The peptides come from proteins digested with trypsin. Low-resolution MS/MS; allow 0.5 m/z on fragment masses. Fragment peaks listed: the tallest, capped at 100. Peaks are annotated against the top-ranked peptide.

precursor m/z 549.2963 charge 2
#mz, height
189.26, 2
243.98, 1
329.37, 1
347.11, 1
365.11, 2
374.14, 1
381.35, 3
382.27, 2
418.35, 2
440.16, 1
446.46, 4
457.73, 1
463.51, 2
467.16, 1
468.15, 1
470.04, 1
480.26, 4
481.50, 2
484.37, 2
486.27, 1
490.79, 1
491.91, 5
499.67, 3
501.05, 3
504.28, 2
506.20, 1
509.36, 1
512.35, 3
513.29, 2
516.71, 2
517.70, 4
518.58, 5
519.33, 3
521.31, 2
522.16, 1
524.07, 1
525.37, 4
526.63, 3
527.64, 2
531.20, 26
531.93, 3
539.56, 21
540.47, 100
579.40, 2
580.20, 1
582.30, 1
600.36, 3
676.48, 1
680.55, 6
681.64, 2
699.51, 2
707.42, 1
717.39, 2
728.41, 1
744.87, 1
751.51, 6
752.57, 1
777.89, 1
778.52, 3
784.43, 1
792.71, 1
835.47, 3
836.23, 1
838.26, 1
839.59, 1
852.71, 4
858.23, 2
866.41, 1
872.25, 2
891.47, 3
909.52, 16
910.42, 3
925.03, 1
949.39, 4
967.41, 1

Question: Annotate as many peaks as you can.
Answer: y3+ (381.35) | y4+ (480.26) | y5+ (579.40) | y6+ (680.55) | y7+ (751.51) | y8+ (852.71) | y9+ (909.52) | b2+ (189.26) | y8-NH3+ (835.47) | y9-H2O+ (891.47) | b7-H2O+ (600.36) | p-H2O++ (540.47) | y6+ isotope (681.64) | y7+ isotope (752.57) | y9+ isotope (910.42)

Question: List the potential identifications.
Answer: STGTATVVFSK
Certainty: confident, 99%
Lower-ranked matches: -